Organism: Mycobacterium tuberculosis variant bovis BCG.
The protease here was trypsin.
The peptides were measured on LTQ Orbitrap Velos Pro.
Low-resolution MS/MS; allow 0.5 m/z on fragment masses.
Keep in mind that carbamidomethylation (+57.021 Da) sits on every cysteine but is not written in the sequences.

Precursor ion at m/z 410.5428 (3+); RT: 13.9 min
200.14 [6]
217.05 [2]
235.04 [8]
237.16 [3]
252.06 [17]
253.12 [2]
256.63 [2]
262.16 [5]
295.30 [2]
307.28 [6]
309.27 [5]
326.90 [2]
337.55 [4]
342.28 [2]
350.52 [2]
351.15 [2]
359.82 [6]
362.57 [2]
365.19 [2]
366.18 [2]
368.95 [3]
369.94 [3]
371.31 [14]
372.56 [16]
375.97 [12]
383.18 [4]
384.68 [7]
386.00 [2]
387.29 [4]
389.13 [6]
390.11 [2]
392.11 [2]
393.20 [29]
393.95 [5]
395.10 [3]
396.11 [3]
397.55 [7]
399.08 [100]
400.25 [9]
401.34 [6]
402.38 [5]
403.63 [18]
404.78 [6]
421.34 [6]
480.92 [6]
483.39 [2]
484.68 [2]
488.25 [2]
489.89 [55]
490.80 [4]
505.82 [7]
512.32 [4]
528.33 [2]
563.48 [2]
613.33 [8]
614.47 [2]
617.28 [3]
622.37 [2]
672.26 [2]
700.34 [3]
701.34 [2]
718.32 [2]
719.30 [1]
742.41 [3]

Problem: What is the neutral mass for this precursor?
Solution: 1228.607 Da, i.e. (m/z − 1.00728) × 3.

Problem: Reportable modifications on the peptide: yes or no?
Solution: Modifications to report: none.

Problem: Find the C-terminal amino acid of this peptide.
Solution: Arginine, i.e. R.

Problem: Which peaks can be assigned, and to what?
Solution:
m/z 262.16: y2
m/z 399.08: y3
m/z 512.32: y4
m/z 613.33: y5
m/z 307.28: y5^2
m/z 742.41: y6
m/z 421.34: y7^2
m/z 489.89: y8^2
m/z 372.56: y9^3
m/z 252.06: b2
m/z 389.13: b3
m/z 488.25: b4
m/z 617.28: b5
m/z 718.32: b6
m/z 484.68: b8^2
m/z 235.04: b2-17
m/z 390.11: b3 iso1
m/z 400.25: y3 iso1
m/z 614.47: y5 iso1

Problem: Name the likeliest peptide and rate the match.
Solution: NHHVETIHSR - 99%